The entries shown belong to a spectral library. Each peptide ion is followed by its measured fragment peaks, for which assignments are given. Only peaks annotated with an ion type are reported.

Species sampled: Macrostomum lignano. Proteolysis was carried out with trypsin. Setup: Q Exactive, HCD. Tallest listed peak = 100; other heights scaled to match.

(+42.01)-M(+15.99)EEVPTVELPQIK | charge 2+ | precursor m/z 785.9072
101.072 5 Imm-Q
102.055 4 Imm-E
129.102 11 y1-H2O
147.113 6 y1
162.058 5 a1
171.113 4 int(PT-CO)
181.097 4 int(PT-H2O)
190.053 100 b1
199.108 7 int(PT)
201.124 5 int(TV)
226.119 19 int(PQ)
229.119 4 int(EV)
231.098 8 int(EE-CO)
241.082 12 int(EE-H2O)
255.098 9 b2-CH4SO
259.093 72 int(EE)
260.197 7 y2
280.165 6 int(VPT-H2O)
298.176 3 int(VPT)
312.156 7 int(TVE-H2O)
319.096 42 b2
330.165 3 int(TVE)
339.203 14 int(LPQ)
340.150 9 int(EEV-H2O)
358.161 22 int(EEV)
384.140 7 b3-CH4SO
420.144 8 a3
427.219 18 int(EVPT)
430.128 4 b3-H2O
448.139 47 b3
485.309 84 y4
512.806 10 y9^2
540.303 14 int(PTVEL)
547.207 5 b4
598.393 15 y5
727.436 10 y6
826.505 6 y7
927.550 4 y8
1024.605 66 y9
1123.673 4 y10
P(correct): 0.99

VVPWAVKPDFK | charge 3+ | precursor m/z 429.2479
120.081 57 Imm-F
129.102 77 y1-H2O
130.086 16 y1-NH3
147.113 20 y1
159.092 31 Imm-W
169.133 5 int(VP-CO)
171.149 100 a2
185.092 3 int(PD-CO)
197.128 4 int(VP)
199.144 15 b2
213.087 13 int(PD)
228.171 5 int(VK)
230.128 6 int(WA-CO)
253.633 3 y4^2
256.145 44 int(PW-CO)
258.124 12 int(WA)
276.171 7 y2-H2O
284.139 34 int(PW)
294.181 55 y2
341.181 3 int(KPD)
355.177 30 int(PWA)
357.191 5 int(WAV)
360.154 7 int(PDF)
409.206 5 y3
454.243 6 int(VPWA)
488.249 6 y4-H2O
495.772 3 y8^2
506.262 38 y4
544.298 4 y9^2
634.356 9 y5
804.460 14 y7
990.534 6 y8
P(correct): 0.99

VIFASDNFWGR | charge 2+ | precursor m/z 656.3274
112.087 2 Imm-R-NH3
120.081 96 Imm-F
157.108 2 y1-H2O
158.092 4 y1-NH3
159.092 7 Imm-W
175.119 13 y1
185.165 100 a2
191.118 18 int(FA-CO)
213.160 38 b2
219.113 12 int(FA)
232.141 11 y2
233.165 35 int(IF-CO)
261.160 21 int(IF)
262.118 2 int(NF)
317.108 2 int(SDN)
332.196 2 int(IFA)
360.229 7 b3
401.191 3 y3-NH3
418.219 8 y3
464.176 2 int(SDNF)
565.285 4 y4
662.303 3 y5-NH3
679.332 20 y5
794.356 5 y6
881.391 24 y7
952.428 16 y8
1081.477 2 y9-H2O
1099.495 27 y9
P(correct): 0.99

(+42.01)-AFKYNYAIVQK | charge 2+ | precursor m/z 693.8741
101.072 7 Imm-Q
120.081 47 Imm-F
129.102 100 y1-H2O
130.086 12 y1-NH3
136.076 15 Imm-Y
147.113 12 y1
257.161 14 y2-H2O
258.145 20 y2-NH3
261.123 3 b2
275.172 10 y2
348.192 3 int(YAI)
349.151 6 int(NYA)
374.240 13 y3
441.177 3 int(YNY)
462.236 4 int(NYAI)
487.325 3 y4
512.214 5 int(YNYA)
534.272 3 b4-H2O
552.280 3 b4
558.360 2 y5
666.327 3 b5
721.421 3 y6
835.472 3 y7
998.533 5 y8
P(correct): 0.99